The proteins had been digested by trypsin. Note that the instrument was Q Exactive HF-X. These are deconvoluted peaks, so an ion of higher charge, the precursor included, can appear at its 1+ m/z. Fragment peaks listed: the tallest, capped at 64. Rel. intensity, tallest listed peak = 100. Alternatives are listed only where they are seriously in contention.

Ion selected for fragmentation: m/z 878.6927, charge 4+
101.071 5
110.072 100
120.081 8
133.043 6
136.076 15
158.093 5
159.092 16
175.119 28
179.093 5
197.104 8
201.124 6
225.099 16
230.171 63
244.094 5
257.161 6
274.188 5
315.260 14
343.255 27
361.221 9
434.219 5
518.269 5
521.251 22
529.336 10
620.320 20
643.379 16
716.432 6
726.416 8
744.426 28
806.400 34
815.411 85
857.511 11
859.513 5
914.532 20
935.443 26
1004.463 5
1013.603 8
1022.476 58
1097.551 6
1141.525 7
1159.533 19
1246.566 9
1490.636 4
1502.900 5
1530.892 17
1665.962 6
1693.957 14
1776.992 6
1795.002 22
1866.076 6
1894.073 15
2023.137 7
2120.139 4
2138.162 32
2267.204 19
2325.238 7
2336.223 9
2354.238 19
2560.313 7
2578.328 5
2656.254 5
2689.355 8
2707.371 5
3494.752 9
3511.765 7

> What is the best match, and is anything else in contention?
(tmt)-LWNTLGVC(cam)K(tmt)YTVQDESHSEWVSC(cam)VR (confident)

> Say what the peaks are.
{"110.072": "immonium H", "230.171": "whole tag", "1022.476": "y8+", "806.400": "y6+", "744.426": "b4+", "175.119": "y1+", "343.255": "b1+", "935.443": "y7+", "1795.002": "b11+", "521.251": "y4+", "620.320": "y5+", "914.532": "b6+", "1159.533": "y9+", "1530.892": "b9+", "643.379": "b3+", "159.092": "immonium W", "225.099": "internal SH", "1894.073": "b12+", "136.076": "immonium Y", "315.260": "a1+", "1693.957": "b10+", "857.511": "b5+", "529.336": "b2+", "2336.223": "b16-NH3+", "1246.566": "y10+", "197.104": "internal SH-CO", "2689.355": "b19-NH3+", "726.416": "b4-H2O+", "1013.603": "b7+", "1141.525": "y9-H2O+", "2560.313": "b18-NH3+", "3511.765": "parent+", "716.432": "a4+", "133.043": "immonium C(cam)", "257.161": "y2-NH3+", "1776.992": "b11-H2O+", "1665.962": "a10+", "1866.076": "a12+", "201.124": "internal TV", "1502.900": "a9+", "101.071": "immonium Q", "244.094": "internal QD", "274.188": "y2+", "1004.463": "y8-H2O+", "434.219": "y3+", "158.093": "y1-NH3+", "2120.139": "b14-NH3+", "1490.636": "y12+"}

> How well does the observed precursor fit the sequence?
From the calculated m/z, 878.6930, an error of -0.4 ppm follows.

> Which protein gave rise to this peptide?
Small ribosomal subunit protein RACK1 (RACK1, P63244), residues 131 to 155.

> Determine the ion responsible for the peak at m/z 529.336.
The peak at m/z 529.336 is assigned to b2+, which represents the first 2 residues (LW), charge 1+.

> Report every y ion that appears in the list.
y1, y2, y3, y4, y5, y6, y7, y8, y9, y10 and y12.